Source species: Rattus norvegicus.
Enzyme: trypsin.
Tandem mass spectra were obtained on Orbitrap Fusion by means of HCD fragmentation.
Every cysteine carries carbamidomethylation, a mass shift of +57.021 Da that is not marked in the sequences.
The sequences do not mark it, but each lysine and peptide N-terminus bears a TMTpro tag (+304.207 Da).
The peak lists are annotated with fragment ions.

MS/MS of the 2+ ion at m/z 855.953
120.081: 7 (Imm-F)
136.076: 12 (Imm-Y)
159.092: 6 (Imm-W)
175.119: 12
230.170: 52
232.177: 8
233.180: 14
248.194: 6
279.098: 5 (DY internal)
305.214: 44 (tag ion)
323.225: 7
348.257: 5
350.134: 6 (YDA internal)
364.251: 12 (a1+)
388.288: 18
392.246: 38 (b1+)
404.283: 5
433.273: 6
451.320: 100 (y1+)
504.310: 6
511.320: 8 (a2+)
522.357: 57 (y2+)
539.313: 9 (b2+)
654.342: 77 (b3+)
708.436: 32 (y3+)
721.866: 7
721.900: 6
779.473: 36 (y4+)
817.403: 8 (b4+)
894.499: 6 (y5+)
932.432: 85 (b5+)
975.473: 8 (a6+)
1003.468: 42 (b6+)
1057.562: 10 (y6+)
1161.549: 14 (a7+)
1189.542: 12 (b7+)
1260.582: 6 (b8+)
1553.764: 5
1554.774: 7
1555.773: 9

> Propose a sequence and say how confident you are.
SFDYDAWAK - 99%

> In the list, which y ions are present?
y1, y2, y3, y4, y5 and y6.

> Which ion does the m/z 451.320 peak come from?
For m/z 451.320, the assignment is y1+: the last residue (K), charge 1+.